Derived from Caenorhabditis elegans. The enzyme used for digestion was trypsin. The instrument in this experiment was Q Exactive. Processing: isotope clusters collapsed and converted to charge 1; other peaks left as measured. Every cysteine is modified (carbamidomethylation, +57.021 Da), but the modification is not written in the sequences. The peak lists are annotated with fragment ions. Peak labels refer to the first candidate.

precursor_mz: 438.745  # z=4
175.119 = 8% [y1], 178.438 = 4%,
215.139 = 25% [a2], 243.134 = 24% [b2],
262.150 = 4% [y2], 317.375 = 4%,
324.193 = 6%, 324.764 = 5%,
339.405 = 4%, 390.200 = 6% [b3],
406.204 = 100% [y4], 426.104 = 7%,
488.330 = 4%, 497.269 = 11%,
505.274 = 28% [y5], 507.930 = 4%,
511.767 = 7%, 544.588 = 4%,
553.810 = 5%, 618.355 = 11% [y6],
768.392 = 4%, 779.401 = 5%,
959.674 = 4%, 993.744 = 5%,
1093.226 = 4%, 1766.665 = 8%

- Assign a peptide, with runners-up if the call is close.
  LEFLPHHFLLVGSSR
How sure: firm

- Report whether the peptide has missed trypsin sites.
  No missed sites.

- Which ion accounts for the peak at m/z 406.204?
  What appears at m/z 406.204 is y4, namely the last 4 residues (GSSR), charge 1+.

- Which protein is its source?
  WD repeat-containing protein 46 (wdr-46, Q19873), residues 254 to 268.